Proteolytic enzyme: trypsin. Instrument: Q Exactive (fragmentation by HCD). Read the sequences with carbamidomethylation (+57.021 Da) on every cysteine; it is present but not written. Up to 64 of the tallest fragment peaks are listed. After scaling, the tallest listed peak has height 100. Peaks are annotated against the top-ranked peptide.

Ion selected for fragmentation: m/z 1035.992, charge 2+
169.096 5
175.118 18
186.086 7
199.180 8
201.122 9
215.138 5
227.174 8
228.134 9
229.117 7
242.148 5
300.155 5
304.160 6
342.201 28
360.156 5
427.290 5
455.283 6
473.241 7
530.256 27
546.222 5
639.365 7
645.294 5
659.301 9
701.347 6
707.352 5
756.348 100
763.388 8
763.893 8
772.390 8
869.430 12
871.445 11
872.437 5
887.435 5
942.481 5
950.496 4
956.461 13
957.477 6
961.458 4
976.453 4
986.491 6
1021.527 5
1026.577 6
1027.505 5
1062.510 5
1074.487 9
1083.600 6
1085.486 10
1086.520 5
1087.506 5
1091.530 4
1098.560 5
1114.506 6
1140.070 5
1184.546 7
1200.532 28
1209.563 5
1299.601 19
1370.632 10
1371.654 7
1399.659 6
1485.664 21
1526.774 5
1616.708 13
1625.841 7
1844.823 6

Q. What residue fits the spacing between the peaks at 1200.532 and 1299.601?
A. The residue mass of valine (V) is 99.068, which matches the gap of 99.069.

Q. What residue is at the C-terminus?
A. The residue is glutamate (E).

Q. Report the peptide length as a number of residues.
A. The peptide has 18 residues.

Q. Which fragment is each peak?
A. a2 199.18; int. SI 201.12; b2 227.17; int. LD 229.12; y2 304.16; b3 342.20; int. DLM 360.16; a4 427.29; b4 455.28; int. LDLM 473.24; y4 530.26; y5 659.30; b6 701.35; y6 756.35; b7 772.39; y7 869.43; b8 871.45; y8 956.46; b9 986.49; b11-H2O 1184.55; y10 1200.53; y11 1299.60; y12 1370.63; y13 1485.66; y14 1616.71; y16 1844.82

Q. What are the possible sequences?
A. ILDLMDAVDESIPEPERE, very high

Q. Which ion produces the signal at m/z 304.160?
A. Peak at m/z 304.160, assigned y2: the last 2 residues (RE), charge 1+.